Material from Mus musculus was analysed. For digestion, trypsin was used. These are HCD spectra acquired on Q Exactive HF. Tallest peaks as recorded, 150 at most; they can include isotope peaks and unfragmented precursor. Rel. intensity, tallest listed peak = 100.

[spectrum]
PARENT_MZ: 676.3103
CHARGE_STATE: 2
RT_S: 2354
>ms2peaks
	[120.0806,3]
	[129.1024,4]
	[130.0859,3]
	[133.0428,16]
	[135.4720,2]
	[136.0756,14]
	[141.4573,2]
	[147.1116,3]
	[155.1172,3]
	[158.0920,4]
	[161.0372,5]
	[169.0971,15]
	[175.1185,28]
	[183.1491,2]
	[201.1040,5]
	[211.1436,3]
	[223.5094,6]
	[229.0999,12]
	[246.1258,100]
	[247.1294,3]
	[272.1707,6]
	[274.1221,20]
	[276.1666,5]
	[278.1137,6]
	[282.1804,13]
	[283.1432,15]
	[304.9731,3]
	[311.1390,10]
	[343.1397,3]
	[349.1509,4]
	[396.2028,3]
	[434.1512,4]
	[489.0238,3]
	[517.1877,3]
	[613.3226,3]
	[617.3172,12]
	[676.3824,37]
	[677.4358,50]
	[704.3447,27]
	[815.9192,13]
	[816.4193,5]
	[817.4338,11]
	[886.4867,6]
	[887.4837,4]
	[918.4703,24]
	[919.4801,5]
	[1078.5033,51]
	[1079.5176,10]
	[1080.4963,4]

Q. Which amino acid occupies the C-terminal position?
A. It is arginine (R).

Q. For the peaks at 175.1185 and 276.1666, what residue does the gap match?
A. The difference is 101.0481, which corresponds to threonine (T), residue mass 101.0477.

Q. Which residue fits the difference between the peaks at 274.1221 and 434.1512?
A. A residue mass of 160.0306, that of cysteine (C) with carbamidomethylation, matches the observed gap of 160.0291.

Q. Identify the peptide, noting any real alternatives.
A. C[Carbamidomethyl]IC[Carbamidomethyl]TLSGFHTR (almost certain)

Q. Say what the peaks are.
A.
ion	m/z
imm F	120.08
a1	133.04
y1-NH3	158.09
y1	175.12
a2	246.13
a2 isotope	247.13
b2	274.12
y2	276.17
y3-NH3	396.20
b3	434.15
b4-H2O	517.19
y5	617.32
y6	704.34
y7	817.43
y8	918.47
y8 isotope	919.48
y9	1078.50

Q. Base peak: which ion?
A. m/z 246.1258, ion a2, the first 2 residues (CI), charge 1+, minus CO.

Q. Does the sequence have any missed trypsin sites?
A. The peptide contains none.